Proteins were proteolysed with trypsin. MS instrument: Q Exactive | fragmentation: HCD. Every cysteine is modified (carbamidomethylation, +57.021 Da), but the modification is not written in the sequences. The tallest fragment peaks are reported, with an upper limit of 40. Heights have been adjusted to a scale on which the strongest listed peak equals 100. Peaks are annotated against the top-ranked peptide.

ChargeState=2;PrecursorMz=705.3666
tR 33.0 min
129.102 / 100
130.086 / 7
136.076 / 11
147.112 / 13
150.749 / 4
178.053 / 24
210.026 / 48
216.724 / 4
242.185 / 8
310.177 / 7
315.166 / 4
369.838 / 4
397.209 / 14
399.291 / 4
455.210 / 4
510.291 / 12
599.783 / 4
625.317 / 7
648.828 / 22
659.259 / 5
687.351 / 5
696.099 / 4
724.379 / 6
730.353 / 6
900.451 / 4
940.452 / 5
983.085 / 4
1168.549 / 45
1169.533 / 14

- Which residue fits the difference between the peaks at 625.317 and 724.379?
  Gap: 99.062 | Match: valine (V) | Residue mass: 99.068

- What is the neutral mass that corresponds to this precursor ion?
  1408.719 Da, the result of (m/z minus 1.00728) times 2.

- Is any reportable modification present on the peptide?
  No.

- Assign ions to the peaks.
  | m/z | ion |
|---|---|
| 147.112 | y1 |
| 310.177 | y2 |
| 397.209 | y3 |
| 510.291 | y4 |
| 625.317 | y5 |
| 724.379 | y6 |
| 940.452 | y8 |
| 1168.549 | y11 |
| 648.828 | y12²⁺ |
| 242.185 | b2 |
| 900.451 | b9 |
| 129.102 | y1-H2O |
| 130.086 | y1-NH3 |
| 136.076 | imm Y |

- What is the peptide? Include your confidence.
  LKGGNTDVDISYK
Confidence: high, 99%

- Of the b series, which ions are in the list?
  b2 and b9.